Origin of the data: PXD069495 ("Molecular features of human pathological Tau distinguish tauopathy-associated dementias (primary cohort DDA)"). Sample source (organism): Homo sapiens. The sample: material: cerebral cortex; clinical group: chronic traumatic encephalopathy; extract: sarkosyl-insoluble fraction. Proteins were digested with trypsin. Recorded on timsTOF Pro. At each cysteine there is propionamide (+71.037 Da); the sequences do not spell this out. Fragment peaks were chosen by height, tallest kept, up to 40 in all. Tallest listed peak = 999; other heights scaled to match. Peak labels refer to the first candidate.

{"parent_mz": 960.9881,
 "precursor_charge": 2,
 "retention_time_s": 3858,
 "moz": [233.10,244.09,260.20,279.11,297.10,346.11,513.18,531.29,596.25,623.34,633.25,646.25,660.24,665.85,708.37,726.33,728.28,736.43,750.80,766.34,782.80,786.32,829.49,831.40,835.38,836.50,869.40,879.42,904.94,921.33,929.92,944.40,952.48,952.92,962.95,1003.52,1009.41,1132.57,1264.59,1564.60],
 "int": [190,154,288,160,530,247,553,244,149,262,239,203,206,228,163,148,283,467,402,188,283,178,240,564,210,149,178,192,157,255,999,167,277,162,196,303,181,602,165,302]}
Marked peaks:
m/z 260.20: y2+
m/z 623.34: y5+
m/z 708.37: y12++
m/z 736.43: y6+
m/z 831.40: b14++
m/z 835.38: b7+
m/z 879.42: b15-NH3++
m/z 952.48: precursor-NH3++
Suggested sequence: FICASNQNHVLTDFIK, highly likely
Explained intensity: 22%
Bond coverage: 5 of 15
Observed mass: 1919.962 Da
Residues the ladder does not order: F1-A4, S5-Q7, N8-V10, T12-F14, I15-K16